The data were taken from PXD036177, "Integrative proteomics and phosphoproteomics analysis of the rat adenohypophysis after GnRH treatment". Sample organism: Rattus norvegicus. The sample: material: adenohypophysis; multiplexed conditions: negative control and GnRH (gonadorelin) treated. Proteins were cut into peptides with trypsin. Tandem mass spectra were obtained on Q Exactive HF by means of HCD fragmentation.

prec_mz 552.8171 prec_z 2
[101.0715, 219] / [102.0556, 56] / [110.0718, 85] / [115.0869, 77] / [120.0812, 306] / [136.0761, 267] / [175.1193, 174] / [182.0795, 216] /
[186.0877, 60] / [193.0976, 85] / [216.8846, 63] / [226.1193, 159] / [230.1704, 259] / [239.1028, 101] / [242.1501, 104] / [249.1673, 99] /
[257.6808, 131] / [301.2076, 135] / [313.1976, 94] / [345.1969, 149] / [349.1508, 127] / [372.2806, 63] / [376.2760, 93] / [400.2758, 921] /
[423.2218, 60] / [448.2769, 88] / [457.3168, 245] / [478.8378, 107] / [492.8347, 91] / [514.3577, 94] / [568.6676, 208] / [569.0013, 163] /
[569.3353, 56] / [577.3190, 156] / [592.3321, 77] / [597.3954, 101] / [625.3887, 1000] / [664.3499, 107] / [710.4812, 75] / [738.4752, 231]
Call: [TMT6plex]-AVPQLQGY (near certain, 99%)
Chemical formula: C48[13C]4H82N11[15N]O14
Error: +1.7 ppm
Matched intensity: 59%
Cleavages seen: 6 of 7
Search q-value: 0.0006
Order not fixed by the main ion series: P3-Q4
Peak annotations:
mz,ion
101.07,Q immonium
136.08,Y immonium
182.08,y_1
186.09,int. QG
226.12,int. PQ
230.17,cleaved tag
239.10,y_2
242.15,int. QL
301.21,b_1
349.15,y_3-H2O
372.28,a_2
400.28,b_2
597.40,a_4
625.39,b_4
710.48,a_5
738.48,b_5